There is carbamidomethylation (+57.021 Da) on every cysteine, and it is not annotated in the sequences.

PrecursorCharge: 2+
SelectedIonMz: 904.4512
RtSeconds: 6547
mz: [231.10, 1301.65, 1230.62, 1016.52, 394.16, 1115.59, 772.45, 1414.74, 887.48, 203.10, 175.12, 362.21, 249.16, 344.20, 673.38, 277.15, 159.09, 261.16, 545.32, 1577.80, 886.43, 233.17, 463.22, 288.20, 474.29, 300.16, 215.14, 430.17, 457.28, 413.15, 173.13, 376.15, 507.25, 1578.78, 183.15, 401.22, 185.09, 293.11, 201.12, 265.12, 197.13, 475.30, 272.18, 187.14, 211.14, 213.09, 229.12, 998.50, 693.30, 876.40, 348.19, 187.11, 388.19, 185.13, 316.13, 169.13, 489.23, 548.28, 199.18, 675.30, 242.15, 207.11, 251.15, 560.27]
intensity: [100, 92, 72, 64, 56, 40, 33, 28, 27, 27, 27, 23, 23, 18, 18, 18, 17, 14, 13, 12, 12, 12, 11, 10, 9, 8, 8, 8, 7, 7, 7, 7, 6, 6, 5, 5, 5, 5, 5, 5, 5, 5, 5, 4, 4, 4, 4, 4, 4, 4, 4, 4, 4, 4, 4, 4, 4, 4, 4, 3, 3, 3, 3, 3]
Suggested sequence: TEYLADVEDVQAWIR, 0.99
Backbone bonds with an ion: 13 of 14 | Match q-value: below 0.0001 | Order not fixed by the main ion series: T1-E2
Identified fragments: 159.09 imm. W; 175.12 y1; 185.13 LA internal; 201.12 VE-CO internal; 203.10 a2; 213.09 b2-H2O; 229.12 VE internal; 231.10 b2; 249.16 YL-CO internal; 265.12 EY-CO internal; 277.15 YL internal; 288.20 y2; 293.11 EY internal; 376.15 b3-H2O; 394.16 b3; 463.22 YLAD internal; 474.29 y3; 489.23 b4-H2O; 507.25 b4; 545.32 y4; 560.27 b5-H2O; 673.38 y5; 675.30 b6-H2O; 772.45 y6; 887.48 y7; 998.50 y8-H2O; 1016.52 y8; 1115.59 y9; 1230.62 y10; 1301.65 y11; 1414.74 y12; 1577.80 y13

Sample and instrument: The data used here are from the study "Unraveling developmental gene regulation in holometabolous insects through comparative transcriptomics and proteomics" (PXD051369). Biological source: Bombyx mori. Recorded for this sample: material: whole animal; time: pupa, day 3 post-pupation; stage: pupa. Digestion protease: trypsin. Run on Orbitrap Exploris 480, fragmented with HCD.